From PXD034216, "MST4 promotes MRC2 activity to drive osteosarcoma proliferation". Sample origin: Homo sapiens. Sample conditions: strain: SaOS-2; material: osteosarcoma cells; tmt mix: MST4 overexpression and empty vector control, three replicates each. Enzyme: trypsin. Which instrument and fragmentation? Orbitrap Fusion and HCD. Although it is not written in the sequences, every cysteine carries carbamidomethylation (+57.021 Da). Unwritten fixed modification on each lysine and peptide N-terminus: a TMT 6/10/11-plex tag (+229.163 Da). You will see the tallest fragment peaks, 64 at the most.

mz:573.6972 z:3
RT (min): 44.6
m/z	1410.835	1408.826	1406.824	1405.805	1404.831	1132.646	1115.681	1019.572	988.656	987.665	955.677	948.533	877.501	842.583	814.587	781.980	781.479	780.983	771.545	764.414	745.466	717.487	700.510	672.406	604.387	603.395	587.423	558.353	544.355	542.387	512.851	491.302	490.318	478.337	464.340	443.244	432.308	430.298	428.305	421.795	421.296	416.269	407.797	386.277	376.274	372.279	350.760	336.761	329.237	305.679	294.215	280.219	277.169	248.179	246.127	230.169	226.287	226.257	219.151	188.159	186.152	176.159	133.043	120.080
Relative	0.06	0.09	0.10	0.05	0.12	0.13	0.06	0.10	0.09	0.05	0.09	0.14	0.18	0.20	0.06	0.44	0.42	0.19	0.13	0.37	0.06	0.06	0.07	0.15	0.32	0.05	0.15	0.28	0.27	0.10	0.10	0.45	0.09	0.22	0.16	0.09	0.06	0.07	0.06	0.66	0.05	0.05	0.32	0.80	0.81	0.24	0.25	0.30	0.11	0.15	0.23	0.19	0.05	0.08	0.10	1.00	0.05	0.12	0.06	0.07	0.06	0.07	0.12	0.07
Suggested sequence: KLAALCLDK
P(correct): 99%
Lower-ranked matches: none in contention
PTMs: only the fixed ones | Elemental formula: C69[13C]12H142N15[15N]3O19S | Theoretical neutral mass: 1718.0733 Da | Error: -2.0 ppm | Matched intensity: 59% | Measured neutral mass: 1718.070 Da | Stretches of unproven order: none
Fragment matches: 133.043 imm(C(cam)) | 230.169 intact tag | 294.215 b1(2+) | 350.760 b2(2+) | 376.274 y1 | 386.277 b3(2+) | 421.795 b4(2+) | 478.337 b5(2+) | 491.302 y2 | 558.353 b6(2+) | 587.423 b1 | 604.387 y3 | 672.406 b8(2+) | 700.510 b2 | 764.414 y4 | 771.545 b3 | 814.587 a4 | 842.583 b4 | 877.501 y5 | 948.533 y6 | 955.677 b5 | 1019.572 y7 | 1115.681 b6 | 1132.646 y8